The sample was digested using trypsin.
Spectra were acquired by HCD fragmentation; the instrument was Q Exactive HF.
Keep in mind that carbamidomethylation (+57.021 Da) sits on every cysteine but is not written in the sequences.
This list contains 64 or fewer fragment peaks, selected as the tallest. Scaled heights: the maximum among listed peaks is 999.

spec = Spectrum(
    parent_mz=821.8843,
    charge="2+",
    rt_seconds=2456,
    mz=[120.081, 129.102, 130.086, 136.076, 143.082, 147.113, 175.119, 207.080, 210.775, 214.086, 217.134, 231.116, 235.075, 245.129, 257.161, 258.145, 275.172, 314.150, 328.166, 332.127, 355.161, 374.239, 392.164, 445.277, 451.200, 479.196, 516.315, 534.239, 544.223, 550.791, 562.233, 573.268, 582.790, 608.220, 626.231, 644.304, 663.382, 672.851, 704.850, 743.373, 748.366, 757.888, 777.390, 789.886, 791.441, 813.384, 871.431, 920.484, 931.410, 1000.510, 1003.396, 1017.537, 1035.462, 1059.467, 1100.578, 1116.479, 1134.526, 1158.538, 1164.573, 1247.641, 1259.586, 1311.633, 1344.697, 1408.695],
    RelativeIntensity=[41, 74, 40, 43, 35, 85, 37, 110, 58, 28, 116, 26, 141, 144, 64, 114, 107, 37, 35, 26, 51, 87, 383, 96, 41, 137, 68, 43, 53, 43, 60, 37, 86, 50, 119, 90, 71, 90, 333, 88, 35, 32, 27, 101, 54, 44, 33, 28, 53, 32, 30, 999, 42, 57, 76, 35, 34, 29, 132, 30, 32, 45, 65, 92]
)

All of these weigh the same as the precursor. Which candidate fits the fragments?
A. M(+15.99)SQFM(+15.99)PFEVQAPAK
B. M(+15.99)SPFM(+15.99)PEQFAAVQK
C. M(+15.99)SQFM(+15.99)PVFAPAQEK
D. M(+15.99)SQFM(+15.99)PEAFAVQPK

M(+15.99)SPFM(+15.99)PEQFAAVQK (B).

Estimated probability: 99%
Interpreted peaks: {"120.081": "immonium F", "129.102": "y1-H2O", "130.086": "y1-NH3", "143.082": "int(AA)", "147.113": "y1", "207.080": "a2", "217.134": "int(PF-CO)", "235.075": "b2", "245.129": "int(PF)", "257.161": "y2-H2O", "258.145": "y2-NH3", "275.172": "y2", "332.127": "b3", "355.161": "int(PEQ)", "374.239": "y3", "392.164": "int(PFM(+15.99))", "445.277": "y4", "451.200": "a4", "479.196": "b4", "516.315": "y5", "550.791": "y10-CH4SO++", "562.233": "b5-CH4SO", "573.268": "int(PEQFA)", "582.790": "y10++", "608.220": "b5-H2O", "626.231": "b5", "644.304": "int(PEQFAA)", "663.382": "y6", "672.851": "y12-CH4SO++", "704.850": "y12++", "748.366": "y13++", "789.886": "p-CH4SO++", "791.441": "y7", "920.484": "y8", "1000.510": "y9-NH3", "1017.537": "y9", "1100.578": "y10-CH4SO", "1164.573": "y10", "1247.641": "y11-CH4SO", "1311.633": "y11", "1344.697": "y12-CH4SO", "1408.695": "y12"}